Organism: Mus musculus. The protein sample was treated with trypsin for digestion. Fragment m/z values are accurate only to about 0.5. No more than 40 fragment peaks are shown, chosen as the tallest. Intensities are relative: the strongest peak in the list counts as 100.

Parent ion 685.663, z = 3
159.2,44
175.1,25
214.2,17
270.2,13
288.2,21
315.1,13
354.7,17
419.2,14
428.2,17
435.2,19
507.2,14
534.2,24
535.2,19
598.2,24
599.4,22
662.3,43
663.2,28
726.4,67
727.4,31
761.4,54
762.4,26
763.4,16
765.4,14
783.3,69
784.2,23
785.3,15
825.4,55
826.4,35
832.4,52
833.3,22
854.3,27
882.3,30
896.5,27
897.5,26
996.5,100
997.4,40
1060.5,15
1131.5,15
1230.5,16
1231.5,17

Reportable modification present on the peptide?
Yes, it has oxidation on M14.

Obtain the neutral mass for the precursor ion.
It comes to 2053.967 Da, via (m/z − 1.00728) × 3.

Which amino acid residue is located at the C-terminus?
Arginine (R)

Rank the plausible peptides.
FDRYSNVNYAVQYM(ox)IR (prob. 0.99)

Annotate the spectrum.
| m/z | ion |
|---|---|
| 175.1 | y1 |
| 270.2 | y2-H2O |
| 288.2 | y2 |
| 419.2 | b3 |
| 435.2 | y3 |
| 598.2 | y4 |
| 726.4 | y5 |
| 727.4 | y5+i |
| 765.4 | b6-H2O |
| 783.3 | b6 |
| 784.2 | b6+i |
| 825.4 | y6 |
| 826.4 | y6+i |
| 882.3 | b7 |
| 896.5 | y7 |
| 996.5 | b8 |
| 997.4 | b8+i |
| 1230.5 | b10 |

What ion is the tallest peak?
The annotation at m/z 996.5 is b8, which stands for the first 8 residues (FDRYSNVN), charge 1+.

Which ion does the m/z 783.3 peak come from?
The ion b6 gives the peak at m/z 783.3; it corresponds to the first 6 residues (FDRYSN), charge 1+.

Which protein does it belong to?
Chitinase-3-like protein 1 (Chi3l1, Q61362), residues 240 to 255.